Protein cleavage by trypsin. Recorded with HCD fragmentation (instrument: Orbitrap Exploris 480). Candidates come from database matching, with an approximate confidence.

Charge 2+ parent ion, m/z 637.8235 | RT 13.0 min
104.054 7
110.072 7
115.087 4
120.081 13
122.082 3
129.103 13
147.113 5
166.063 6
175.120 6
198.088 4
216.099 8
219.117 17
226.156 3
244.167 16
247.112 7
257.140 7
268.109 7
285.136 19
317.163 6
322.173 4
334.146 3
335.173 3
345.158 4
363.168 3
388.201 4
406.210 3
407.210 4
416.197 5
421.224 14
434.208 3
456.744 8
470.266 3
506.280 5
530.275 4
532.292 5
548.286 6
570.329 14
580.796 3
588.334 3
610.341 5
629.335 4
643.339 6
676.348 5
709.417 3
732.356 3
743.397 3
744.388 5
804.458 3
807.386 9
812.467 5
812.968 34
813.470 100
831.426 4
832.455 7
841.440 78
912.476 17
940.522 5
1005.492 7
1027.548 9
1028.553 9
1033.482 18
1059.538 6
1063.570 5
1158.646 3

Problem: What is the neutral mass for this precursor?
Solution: 1273.632 Da = 2 × (m/z − 1.00728).

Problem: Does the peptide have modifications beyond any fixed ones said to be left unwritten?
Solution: No, nothing to report.

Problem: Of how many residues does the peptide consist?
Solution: It has 12 residues.

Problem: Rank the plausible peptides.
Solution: GGTFAPTHVMTR [very high, 99%]

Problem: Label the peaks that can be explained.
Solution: immonium M = 104.054; immonium H = 110.072; immonium F = 120.081; y1 = 175.120; b3-H2O = 198.088; b3 = 216.099; a4 = 335.173; b4-H2O = 345.158; b4 = 363.168; a5 = 406.210; y3 = 407.210; b5-H2O = 416.197; y7²⁺ = 421.224; b5 = 434.208; y8²⁺ = 456.744; y4 = 506.280; y9²⁺ = 530.275; y10²⁺ = 580.796; y5 = 643.339; y6 = 744.388; y7 = 841.440; y8 = 912.476; y9 = 1059.538

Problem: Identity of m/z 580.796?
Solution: m/z 580.796 corresponds to y10²⁺, i.e. the last 10 residues (TFAPTHVMTR), charge 2+.

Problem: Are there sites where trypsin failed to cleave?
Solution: No missed cleavages.